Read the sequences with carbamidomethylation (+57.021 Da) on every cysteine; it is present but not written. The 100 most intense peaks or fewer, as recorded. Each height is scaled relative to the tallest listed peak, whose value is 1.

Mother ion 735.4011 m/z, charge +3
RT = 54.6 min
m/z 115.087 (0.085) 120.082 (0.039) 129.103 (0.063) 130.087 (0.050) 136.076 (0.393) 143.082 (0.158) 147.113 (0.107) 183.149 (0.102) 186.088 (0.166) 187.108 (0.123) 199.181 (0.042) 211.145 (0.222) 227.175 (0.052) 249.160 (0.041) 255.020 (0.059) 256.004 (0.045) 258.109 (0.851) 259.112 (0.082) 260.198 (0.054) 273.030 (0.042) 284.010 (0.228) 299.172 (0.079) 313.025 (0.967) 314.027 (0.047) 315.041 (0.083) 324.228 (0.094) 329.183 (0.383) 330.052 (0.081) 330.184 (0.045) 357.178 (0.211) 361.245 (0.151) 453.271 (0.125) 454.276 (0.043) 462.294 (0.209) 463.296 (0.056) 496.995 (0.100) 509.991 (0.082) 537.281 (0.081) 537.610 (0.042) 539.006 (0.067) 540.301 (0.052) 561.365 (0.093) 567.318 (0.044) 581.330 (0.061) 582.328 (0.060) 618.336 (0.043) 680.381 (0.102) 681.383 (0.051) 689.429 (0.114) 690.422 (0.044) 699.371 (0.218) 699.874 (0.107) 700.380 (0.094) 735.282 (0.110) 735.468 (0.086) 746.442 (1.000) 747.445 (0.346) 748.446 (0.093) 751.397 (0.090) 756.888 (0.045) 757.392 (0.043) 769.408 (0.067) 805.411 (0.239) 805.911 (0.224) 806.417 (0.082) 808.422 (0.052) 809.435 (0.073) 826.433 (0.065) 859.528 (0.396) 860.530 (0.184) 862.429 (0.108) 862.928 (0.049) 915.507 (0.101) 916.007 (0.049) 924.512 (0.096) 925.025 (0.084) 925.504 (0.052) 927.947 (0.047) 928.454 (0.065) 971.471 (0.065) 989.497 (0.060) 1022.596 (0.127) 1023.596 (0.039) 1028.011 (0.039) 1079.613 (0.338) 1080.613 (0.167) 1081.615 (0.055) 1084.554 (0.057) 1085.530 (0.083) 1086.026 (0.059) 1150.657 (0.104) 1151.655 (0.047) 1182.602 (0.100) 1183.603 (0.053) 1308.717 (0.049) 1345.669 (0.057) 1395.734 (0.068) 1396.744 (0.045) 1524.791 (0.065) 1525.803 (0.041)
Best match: AADVPLIESGTAGYLGQVTTIK - almost certain
Modifications: none
Molecular formula: C98H162N24O33
Calculated mass: 2203.1736 Da
Mass error: +3.6 ppm
Taxon: Homo sapiens
Peak assignments: a2 = 115.087, y1-18 = 129.103, y1-17 = 130.087, imm(Y) = 136.076, b2 = 143.082, y1 = 147.113, int PL-28 = 183.149, int GQ = 186.088, int LI-28 = 199.181, int PL = 211.145, int LI = 227.175, b3 = 258.109, b3 13C = 259.112, y2 = 260.198, int LGQ = 299.172, int PLI = 324.228, a4 = 329.183, a4 13C = 330.184, b4 = 357.178, y3 = 361.245, int PLIE = 453.271, int PLIE 13C = 454.276, y4 = 462.294, y4 13C = 463.296, int PLIES = 540.301, y5 = 561.365, b6 = 567.318, y6 = 689.429, y7 = 746.442, y7 13C = 747.445, y7 13C2 = 748.446, b8 = 809.435, y8 = 859.528, y8 13C = 860.530, y18-18^2 = 915.507, y18-18^2 13C = 916.007, y18^2 = 924.512, y9 = 1022.596, y9 13C = 1023.596, y10 = 1079.613, y10 13C = 1080.613, y10 13C2 = 1081.615, y11 = 1150.657, y11 13C = 1151.655, b13 = 1182.602, b13 13C = 1183.603, y13 = 1308.717, b14 = 1345.669, y15 = 1524.791, y15 13C = 1525.803

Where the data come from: The sample comes from Homo sapiens. Precursor fragmentation: HCD.